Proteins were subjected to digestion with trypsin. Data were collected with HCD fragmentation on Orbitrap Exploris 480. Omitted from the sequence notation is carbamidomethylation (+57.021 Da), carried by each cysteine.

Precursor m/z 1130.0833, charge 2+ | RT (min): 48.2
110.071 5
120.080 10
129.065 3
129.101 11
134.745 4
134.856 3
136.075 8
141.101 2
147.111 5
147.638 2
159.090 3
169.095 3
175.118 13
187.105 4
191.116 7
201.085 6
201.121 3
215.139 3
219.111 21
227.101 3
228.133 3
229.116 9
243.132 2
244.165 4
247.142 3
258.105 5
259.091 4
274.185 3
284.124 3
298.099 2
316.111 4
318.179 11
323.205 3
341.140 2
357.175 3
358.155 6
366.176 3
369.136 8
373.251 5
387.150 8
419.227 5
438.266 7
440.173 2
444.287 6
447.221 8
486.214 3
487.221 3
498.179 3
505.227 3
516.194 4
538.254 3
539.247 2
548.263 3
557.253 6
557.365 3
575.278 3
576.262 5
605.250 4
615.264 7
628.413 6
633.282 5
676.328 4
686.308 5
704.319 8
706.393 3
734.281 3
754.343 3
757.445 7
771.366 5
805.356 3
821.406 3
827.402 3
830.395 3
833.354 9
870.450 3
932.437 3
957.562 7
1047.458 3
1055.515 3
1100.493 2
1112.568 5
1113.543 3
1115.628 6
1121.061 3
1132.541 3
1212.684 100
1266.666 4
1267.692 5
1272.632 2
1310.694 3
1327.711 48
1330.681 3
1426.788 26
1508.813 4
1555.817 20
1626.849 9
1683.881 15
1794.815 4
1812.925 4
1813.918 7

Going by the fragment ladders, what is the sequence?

The precursor sits at m/z 1130.0833 with charge 2+, so the neutral mass is 2258.152 Da.

y series, read from the C-terminus, starting from water plus a proton (19.018):
y1 175.118: +156.100 = R
y2 274.185: +99.067 = V
y3 373.251: +99.066 = V
y4 444.287: +71.036 = A
y5 557.365: +113.078 = L/I
y6 628.413: +71.048 = A
y7 757.445: +129.032 = E
y9 957.562: +200.117 = a gap that may be L/I + S, or T + V (this step gives no order)
y11 1115.628: +158.066 = a gap that may be A + S, or G + T (this step gives no order)
y12 1212.684: +97.056 = P
y13 1327.711: +115.027 = D
y14 1426.788: +99.077 = V
y15 1555.817: +129.029 = E
y16 1626.849: +71.032 = A
y17 1683.881: +57.032 = G
y18 1812.925: +129.044 = E
What remains between the final y ion and the whole peptide (MH+)? 446.23 = unidentified residues

We read the b series from the N-terminus, starting from a proton (1.007):
b2 219.111: +218.104 = a gap that may be A + F (this step gives no order)
b3 318.179: +99.068 = V
b4 447.221: +129.042 = E
b5 576.262: +129.041 = E
b6 633.282: +57.020 = G
b7 704.319: +71.037 = A
b8 833.354: +129.035 = E
b9 932.437: +99.083 = V
b10 1047.458: +115.021 = D

So far the sequence reads [gap 218.104]VEEGAEVDP[gap 158.066][gap 200.117]EALAVVR, with masses in place of the unread parts. Each L may be isoleucine.

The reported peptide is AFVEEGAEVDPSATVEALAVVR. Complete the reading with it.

The gap of 218.104 is AF, calculated 218.106.
The gap of 158.066 is SA, calculated 158.069.
The gap of 200.117 is TV, calculated 200.116.
Whole peptide: calculated 2258.143 Da, measured 2258.152.

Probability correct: 0.99
Assigned peaks: 1212.684 [y12]; 1327.711 [y13]; 1426.788 [y14]; 219.111 [b2]; 1555.817 [y15]; 1683.881 [y17]; 175.118 [y1]; 318.179 [b3]; 120.080 [F immonium]; 1626.849 [y16]; 229.116 [VE internal]; 833.354 [b8]; 447.221 [b4]; 387.150 [EEGA internal]; 704.319 [b7]; 757.445 [y7]; 1813.918 [y18 isotope]; 615.264 [b6-H2O]; 191.116 [a2]; 957.562 [y9]; 444.287 [y4]; 628.413 [y6]; 358.155 [VEE internal]; 1115.628 [y11]; 201.085 [AE internal]; 633.282 [b6]; 686.308 [b7-H2O]; 258.105 [EGA internal]; 373.251 [y3]; 419.227 [a4]; 576.262 [b5]; 676.328 [a7]; 259.091 [EE internal]; 1812.925 [y18]; 316.111 [EEG internal]; 274.185 [y2]; 932.437 [b9]; 505.227 [FVEE internal]; 557.365 [y5]; 129.065 [GA internal]; 1310.694 [y13-NH3]; 201.121 [TV internal]; 357.175 [GAEV internal]; 1047.458 [b10]; 247.142 [FV internal]; 1121.061 [prec-H2O^2]; 298.099 [EEG-H2O internal]